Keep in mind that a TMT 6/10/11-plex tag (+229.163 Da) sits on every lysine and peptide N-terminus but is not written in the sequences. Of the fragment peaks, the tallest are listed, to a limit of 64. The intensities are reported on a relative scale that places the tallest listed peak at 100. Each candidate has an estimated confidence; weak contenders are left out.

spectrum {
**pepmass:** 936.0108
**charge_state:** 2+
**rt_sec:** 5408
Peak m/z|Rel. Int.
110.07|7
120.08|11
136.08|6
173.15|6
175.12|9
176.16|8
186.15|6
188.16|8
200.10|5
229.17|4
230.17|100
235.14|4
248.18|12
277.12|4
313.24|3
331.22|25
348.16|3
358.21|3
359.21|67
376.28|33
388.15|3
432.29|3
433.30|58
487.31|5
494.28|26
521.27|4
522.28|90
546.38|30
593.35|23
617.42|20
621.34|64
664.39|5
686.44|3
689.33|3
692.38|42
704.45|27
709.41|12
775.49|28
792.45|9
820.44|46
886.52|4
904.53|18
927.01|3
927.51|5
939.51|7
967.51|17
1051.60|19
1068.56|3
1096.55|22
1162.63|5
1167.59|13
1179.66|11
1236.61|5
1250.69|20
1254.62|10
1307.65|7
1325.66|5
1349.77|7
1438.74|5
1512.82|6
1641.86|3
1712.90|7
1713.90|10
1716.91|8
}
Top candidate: EYVAQFEASALGK
Posterior probability: 99%
Next best: none
PTMs: only the fixed ones
Calculated monoisotopic mass: 1870.0242 Da
Precursor error: -9.2 ppm
Bond coverage: 12 of 12
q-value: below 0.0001
Organism: Equus caballus
Neutral mass: 1870.007 Da
Order taken from the database: none
Identified fragments: intact tag (230.17); b_2 (522.28); b_1 (359.21); b_3 (621.34); y_2 (433.30); b_5 (820.44); b_4 (692.38); y_1 (376.28); y_3 (546.38); y_6 (775.49); y_5 (704.45); a_2 (494.28); a_1 (331.22); a_3 (593.35); b_7 (1096.55); y_10 (1250.69); y_4 (617.42); y_8 (1051.60); y_7 (904.53); b_6 (967.51); b_8 (1167.59); immonium F (120.08); y_9 (1179.66); b_9 (1254.62); a_5 (792.45); y_11 (1349.77); b_10-H2O (1307.65); a_6 (939.51); immonium Y (136.08); y_12 (1512.82); y_9-NH3 (1162.63); int(AQ) (200.10); b_9-H2O (1236.61); prec-NH3 2+ (927.51); b_11 (1438.74); b_10 (1325.66); a_4 (664.39); y_7-H2O (886.52); int(FE) (277.12); int(FEA) (348.16); a_7 (1068.56); y_5-H2O (686.44); prec-H2O 2+ (927.01)

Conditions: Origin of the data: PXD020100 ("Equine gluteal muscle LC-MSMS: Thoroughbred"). Sample species: Equus caballus. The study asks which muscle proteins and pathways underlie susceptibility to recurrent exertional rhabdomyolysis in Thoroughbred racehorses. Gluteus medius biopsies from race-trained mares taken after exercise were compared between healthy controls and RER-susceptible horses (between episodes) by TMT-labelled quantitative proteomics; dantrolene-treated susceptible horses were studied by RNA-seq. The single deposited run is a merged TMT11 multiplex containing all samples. Proteins were subjected to digestion with trypsin. Data were collected on Q Exactive HF.